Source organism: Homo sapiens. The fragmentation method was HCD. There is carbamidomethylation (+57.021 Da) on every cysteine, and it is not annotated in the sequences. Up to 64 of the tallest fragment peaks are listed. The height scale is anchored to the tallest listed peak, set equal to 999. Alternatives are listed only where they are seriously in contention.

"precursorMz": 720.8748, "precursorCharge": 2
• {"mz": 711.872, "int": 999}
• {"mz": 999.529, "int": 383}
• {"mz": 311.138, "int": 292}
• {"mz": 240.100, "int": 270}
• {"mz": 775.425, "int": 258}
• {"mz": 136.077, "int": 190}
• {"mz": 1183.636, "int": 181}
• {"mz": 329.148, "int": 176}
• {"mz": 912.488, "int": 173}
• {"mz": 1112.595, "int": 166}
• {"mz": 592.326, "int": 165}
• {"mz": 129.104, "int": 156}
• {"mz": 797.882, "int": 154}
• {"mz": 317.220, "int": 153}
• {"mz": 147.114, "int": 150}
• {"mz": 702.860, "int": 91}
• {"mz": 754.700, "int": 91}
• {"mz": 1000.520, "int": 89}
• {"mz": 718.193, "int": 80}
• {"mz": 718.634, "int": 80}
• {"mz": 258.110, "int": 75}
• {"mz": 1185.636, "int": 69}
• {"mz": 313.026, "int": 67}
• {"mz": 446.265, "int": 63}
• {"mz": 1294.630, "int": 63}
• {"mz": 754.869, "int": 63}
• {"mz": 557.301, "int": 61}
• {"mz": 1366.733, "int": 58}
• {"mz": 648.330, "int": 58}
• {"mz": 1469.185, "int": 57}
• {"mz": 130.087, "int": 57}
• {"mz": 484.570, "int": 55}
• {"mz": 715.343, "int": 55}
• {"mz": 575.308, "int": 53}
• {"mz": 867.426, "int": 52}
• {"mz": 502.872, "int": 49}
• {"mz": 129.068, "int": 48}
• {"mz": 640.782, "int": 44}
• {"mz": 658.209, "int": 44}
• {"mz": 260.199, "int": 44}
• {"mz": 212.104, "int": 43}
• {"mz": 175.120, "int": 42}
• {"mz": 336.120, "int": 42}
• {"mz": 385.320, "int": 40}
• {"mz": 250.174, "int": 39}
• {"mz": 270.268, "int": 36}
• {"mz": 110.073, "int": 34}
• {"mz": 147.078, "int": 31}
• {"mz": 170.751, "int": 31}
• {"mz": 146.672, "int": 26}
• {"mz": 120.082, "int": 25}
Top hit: Q(deam)QALSHSIEEGLK (0.85) / QQ(deam)ALSHSIEEGLK (0.15)
Monoisotopic mass: 1439.7256 Da
Species: Homo sapiens
Measured neutral mass: 1439.735 Da
Residues the ladder does not order: Q1-Q2, S7-I8
Ion assignments (best match):
110.07	H immonium
129.10	y1-H2O
130.09	y1-NH3
147.11	y1
240.10	b2-H2O
258.11	b2
260.20	y2
311.14	b3-H2O
317.22	y3
329.15	b3
446.27	y4
557.30	y5-H2O
575.31	y5
592.33	y11^2+
711.87	precursor-H2O^2+
775.43	y7
912.49	y8
999.53	y9
1112.60	y10
1183.64	y11
1294.63	b12